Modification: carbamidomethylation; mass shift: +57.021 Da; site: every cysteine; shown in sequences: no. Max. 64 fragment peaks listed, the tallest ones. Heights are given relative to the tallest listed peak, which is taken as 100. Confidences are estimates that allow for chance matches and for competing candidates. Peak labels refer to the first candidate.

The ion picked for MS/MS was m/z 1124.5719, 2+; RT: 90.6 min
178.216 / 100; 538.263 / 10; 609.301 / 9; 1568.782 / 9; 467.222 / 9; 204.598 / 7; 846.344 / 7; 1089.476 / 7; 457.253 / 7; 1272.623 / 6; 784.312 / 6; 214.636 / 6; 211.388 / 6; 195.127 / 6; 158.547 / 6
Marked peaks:
- 538.263: b7
- 609.301: b8
- 1568.782: y14
- 467.222: b6
Top hit: [Gln->pyro-Glu]-QAAAAAAAAAATAAWTGTTFTK[GG]K (confidence 0.55); alternatively none of these (confidence 0.45)
Neutral mass: 2247.129 Da

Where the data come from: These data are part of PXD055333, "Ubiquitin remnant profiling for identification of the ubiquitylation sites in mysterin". This sample is of Homo sapiens origin. Conditions of this sample: strain: HEK293T; material: cells; genotype: mysterin wild type overexpression; extract: K-ε-GG ubiquitin remnant peptide enrichment. Cleavage enzyme: trypsin. How were the spectra acquired? On Orbitrap Fusion Lumos, using HCD.